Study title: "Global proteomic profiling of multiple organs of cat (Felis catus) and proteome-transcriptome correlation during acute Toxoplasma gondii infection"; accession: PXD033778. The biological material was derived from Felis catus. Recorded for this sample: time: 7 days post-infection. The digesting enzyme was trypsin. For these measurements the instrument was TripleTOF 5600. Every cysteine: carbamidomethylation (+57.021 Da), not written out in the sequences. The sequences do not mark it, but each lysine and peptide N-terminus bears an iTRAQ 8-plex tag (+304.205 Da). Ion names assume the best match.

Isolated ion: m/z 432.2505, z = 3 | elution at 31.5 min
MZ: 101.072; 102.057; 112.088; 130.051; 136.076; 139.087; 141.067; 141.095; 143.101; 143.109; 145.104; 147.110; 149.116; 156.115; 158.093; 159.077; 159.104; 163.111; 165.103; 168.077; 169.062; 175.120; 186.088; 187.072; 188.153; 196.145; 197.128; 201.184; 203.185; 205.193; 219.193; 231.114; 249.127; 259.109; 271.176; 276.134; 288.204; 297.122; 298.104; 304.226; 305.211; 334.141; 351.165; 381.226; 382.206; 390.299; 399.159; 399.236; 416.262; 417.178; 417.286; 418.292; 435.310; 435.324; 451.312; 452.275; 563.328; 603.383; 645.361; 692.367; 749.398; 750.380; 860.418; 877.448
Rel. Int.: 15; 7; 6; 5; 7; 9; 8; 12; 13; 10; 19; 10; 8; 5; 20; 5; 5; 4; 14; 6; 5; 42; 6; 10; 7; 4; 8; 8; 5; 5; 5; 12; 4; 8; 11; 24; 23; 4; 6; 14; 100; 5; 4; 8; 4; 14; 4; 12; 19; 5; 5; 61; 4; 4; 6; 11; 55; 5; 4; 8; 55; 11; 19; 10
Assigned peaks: 305.21 (intact tag) | 418.29 (b1) | 749.40 (y6) | 563.33 (y4) | 175.12 (y1) | 276.13 (int FQ) | 288.20 (y2) | 158.09 (y1-NH3) | 860.42 (y7-NH3) | 416.26 (y3) | 101.07 (Q immonium) | 390.30 (a1) | 399.24 (y3-NH3) | 271.18 (y2-NH3) | 877.45 (y7) | 187.07 (int GE) | 692.37 (y5) | 112.09 (R-NH3 immonium) | 186.09 (int QG) | 159.08 (int GE-CO) | 334.14 (int GEF) | 169.06 (int GE-H2O) | 603.38 (b3)
Interpretation: LQGEFQLR
Assignment confidence: confident, 99%
Competing matches: none close
Calculated monoisotopic mass: 1293.7348 Da
Explained intensity: 64%
Measured neutral mass: 1293.730 Da